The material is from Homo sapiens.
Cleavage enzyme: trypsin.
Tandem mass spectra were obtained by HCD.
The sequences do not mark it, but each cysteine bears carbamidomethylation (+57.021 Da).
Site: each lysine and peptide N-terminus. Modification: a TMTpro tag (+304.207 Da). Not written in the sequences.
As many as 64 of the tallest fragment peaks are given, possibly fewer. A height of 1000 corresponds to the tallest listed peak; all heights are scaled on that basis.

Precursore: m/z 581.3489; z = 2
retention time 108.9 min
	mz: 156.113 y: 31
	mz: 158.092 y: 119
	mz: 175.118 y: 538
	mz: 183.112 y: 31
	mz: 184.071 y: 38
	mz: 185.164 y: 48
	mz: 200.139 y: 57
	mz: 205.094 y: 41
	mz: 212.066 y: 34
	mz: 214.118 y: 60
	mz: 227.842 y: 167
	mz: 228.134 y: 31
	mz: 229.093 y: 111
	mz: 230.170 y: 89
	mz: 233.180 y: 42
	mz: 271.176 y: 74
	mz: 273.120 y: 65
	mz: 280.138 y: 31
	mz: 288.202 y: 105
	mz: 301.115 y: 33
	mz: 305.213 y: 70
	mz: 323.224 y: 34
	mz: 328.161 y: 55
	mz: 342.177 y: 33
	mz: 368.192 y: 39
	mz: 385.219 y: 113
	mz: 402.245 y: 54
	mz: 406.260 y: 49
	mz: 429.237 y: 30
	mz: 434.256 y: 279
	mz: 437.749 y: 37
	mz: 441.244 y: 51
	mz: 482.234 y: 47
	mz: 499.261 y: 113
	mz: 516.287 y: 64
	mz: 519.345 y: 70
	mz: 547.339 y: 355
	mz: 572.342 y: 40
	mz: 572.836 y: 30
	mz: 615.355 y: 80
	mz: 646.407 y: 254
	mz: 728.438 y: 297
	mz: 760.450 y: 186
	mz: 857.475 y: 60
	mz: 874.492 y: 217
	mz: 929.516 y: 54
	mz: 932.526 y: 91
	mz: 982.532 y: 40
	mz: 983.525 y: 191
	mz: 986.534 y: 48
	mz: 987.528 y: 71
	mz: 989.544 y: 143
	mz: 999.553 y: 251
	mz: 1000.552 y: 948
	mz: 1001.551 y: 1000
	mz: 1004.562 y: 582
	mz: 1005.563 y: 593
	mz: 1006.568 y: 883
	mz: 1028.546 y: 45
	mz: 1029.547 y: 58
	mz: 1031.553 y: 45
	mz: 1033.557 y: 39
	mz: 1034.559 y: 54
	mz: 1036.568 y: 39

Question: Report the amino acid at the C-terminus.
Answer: R, arginine.

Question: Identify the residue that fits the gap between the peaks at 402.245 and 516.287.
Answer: The gap is 114.042, which matches asparagine (N), residue mass 114.043.

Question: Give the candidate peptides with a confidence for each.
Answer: {"EIVNNIR": "85%", "EIVNNLR": "10%"}
Leucine and isoleucine cannot be told apart here.

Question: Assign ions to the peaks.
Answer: 158.092 [y1-NH3]; 175.118 [y1]; 271.176 [y2-NH3]; 288.202 [y2]; 305.213 [cleaved tag]; 328.161 [int(VNN)]; 342.177 [int(NNI)]; 385.219 [y3-NH3]; 402.245 [y3]; 406.260 [a1]; 434.256 [b1]; 441.244 [int(IVNN)]; 499.261 [y4-NH3]; 516.287 [y4]; 519.345 [a2]; 547.339 [b2]; 572.342 [precursor-H2O^2]; 572.836 [precursor-NH3^2]; 615.355 [y5]; 646.407 [b3]; 728.438 [y6]; 760.450 [b4]; 874.492 [b5]

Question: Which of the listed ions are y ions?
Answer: y1, y2, y3, y4, y5 and y6.

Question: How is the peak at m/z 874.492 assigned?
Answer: m/z: 874.492 | Ion: b5 | Description: the first 5 residues (EIVNN), charge 1+

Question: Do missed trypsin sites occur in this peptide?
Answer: None present.

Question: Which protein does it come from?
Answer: DNA topoisomerase 2-alpha (TOP2A, P11388), residues 871 to 877 (not unique: other genes encoding it, 1).